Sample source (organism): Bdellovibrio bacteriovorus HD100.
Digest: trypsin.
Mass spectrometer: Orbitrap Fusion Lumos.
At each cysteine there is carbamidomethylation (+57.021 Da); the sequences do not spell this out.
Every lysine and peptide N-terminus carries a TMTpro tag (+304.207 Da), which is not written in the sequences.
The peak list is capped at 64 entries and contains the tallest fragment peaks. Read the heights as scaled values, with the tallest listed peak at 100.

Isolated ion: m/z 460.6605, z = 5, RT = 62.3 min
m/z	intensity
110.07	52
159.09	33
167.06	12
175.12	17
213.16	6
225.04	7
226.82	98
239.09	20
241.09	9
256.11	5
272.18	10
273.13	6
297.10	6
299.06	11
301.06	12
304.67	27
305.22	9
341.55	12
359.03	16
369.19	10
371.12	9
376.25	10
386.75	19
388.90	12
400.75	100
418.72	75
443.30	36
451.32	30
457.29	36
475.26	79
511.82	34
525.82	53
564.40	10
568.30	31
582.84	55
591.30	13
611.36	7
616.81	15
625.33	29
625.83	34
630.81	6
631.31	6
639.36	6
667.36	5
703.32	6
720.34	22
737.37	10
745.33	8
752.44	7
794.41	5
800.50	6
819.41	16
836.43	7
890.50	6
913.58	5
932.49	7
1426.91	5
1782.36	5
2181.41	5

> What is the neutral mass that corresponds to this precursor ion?
The expression (m/z − 1.00728) × 5 evaluates to 2298.266 Da.

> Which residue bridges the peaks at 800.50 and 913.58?
The peaks are 113.08 apart, matching leucine or isoleucine (L/I) with residue mass 113.08.

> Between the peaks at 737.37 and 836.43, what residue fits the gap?
A difference of 99.06 is observed; it matches valine (V), residue mass 99.07.

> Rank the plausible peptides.
LRPEIHNWIVENYRR (0.99)

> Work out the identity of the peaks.
immonium H: 110.07
immonium W: 159.09
y1: 175.12
int IV: 213.16
y4^2: 304.67
tag ion: 305.22
y5^2: 369.19
b7^3: 388.90
b4^2: 400.75
y6^2: 418.72
b5^2: 457.29
y7^2: 475.26
b6^2: 525.82
y8^2: 568.30
b7^2: 582.84
y4-17: 591.30
y9-17^2: 616.81
y9^2: 625.33
y9^2 13C: 625.83
b8-17^2: 667.36
y5-17: 720.34
y5: 737.37
b4: 800.50
y6-17: 819.41
y6: 836.43
b5: 913.58
y7-17: 932.49

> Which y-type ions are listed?
y1, y4, y5, y6, y7, y8 and y9.